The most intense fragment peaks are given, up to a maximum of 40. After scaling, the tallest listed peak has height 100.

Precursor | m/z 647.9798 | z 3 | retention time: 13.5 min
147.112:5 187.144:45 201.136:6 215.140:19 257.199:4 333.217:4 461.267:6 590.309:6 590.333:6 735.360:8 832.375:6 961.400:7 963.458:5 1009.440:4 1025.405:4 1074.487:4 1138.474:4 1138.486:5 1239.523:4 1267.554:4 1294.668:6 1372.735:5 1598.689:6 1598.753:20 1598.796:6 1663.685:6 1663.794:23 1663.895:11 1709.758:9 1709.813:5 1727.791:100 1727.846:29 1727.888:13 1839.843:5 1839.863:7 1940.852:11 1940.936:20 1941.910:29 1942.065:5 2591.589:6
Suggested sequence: TLEENRGYM(+15.99)EIEQSVK
How sure: 99%
PTMs: oxidation on M9
Molecular formula: C81H132N22O31S
Calculated monoisotopic mass: 1940.9150 Da
Mass error: +1.3 ppm
Explained intensity: 53%
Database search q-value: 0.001
Protein's organism: Homo sapiens
Measured neutral mass: 1940.918 Da
Residues whose order the peaks leave open: T1-L2, N5-Y8, M9-E10, S14-V15
Interpreted peaks:
m/z 147.112: y1
m/z 187.144: a2
m/z 215.140: b2
m/z 333.217: y3
m/z 461.267: y4
m/z 590.309: y5
m/z 735.360: y12^2
m/z 963.458: b8
m/z 1239.523: b10
m/z 1598.753: y13
m/z 1663.794: y14-64
m/z 1709.758: y14-18
m/z 1727.791: y14

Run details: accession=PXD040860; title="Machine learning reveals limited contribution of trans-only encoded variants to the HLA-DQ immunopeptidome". Material from Homo sapiens was analysed. Sample conditions: run type: fraction series; strain: IHW09084; material: HLA-homozygous B lymphoblastoid cells; medium: RPMI with 15% fetal bovine serum and sodium pyruvate; extract: HLA-DQ-bound peptides (SPVL3 antibody affinity eluate); fraction: RP-HPLC fraction 20. Keep in mind that nobody digested this sample with a protease before measuring it. MS used: TripleTOF 5600.